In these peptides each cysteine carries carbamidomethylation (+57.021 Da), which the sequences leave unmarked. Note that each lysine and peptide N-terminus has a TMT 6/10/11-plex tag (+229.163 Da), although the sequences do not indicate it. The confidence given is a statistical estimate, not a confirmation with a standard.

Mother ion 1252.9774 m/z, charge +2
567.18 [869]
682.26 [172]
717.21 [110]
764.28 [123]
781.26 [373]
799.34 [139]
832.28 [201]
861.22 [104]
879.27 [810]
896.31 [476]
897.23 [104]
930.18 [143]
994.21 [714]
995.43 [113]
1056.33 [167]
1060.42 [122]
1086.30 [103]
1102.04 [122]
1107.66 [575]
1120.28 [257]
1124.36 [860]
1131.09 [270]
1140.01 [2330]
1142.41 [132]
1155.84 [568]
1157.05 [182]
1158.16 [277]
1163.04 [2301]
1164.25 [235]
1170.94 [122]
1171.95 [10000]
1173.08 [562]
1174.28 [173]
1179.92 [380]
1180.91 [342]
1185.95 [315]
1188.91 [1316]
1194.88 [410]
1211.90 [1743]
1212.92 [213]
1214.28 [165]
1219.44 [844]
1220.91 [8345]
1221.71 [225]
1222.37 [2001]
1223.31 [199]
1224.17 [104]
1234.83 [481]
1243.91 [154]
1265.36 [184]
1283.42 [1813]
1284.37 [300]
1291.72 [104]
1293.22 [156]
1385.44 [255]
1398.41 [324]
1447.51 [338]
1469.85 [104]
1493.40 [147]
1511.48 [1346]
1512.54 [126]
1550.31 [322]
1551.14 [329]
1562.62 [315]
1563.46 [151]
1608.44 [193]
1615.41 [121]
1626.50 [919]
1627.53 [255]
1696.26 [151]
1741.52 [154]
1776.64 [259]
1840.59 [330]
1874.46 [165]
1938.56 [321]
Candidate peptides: unassigned
Precursor neutral mass: 2503.940 Da

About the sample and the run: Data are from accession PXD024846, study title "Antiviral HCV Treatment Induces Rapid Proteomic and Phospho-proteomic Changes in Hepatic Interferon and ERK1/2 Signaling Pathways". The sample material stems from Homo sapiens. Analysis was carried out on Orbitrap Fusion. The fragment scans are low resolution (about ±0.5 m/z).